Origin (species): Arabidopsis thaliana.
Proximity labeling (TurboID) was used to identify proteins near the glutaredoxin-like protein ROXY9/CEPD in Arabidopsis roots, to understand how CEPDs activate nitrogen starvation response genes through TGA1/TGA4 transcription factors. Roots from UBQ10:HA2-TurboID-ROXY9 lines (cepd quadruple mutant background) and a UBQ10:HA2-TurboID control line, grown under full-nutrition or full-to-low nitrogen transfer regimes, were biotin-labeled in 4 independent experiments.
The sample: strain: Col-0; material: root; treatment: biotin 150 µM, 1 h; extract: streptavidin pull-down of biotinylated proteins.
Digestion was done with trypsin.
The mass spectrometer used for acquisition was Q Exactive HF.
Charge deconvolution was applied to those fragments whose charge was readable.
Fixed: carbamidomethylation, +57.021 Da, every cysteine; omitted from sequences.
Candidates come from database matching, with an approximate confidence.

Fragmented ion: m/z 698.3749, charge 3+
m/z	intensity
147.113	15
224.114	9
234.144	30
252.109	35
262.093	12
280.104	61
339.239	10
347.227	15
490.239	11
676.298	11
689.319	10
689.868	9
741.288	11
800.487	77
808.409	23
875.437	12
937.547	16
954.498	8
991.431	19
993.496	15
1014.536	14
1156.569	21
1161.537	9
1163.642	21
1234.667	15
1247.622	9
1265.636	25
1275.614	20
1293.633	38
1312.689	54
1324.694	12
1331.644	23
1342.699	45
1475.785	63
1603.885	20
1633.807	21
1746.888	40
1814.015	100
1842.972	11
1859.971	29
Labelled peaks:
y17+	1814.015
y8+	800.487
y14+	1475.785
b2+	280.104
b16+	1746.888
b11+	1293.633
a2+	252.109
y2+	234.144
b17+	1859.971
a11+	1265.636
b15-H2O++	808.409
y11+	1163.642
b15+	1633.807
b10+	1156.569
b11-H2O+	1275.614
y15+	1603.885
y9+	937.547
y1+	147.113
y3+	347.227
b2-H2O+	262.093
b4+	490.239
PIK internal	339.239
y13++	689.868
Proposed peptide: [Formyl]-NHPIKPQSPEHPGSVILSK
Est. probability: 90%
Elemental formula: C93H149N27O28
Precursor mass error: -1.8 ppm
Matched intensity: 71%
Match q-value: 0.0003
Measured neutral mass: 2092.103 Da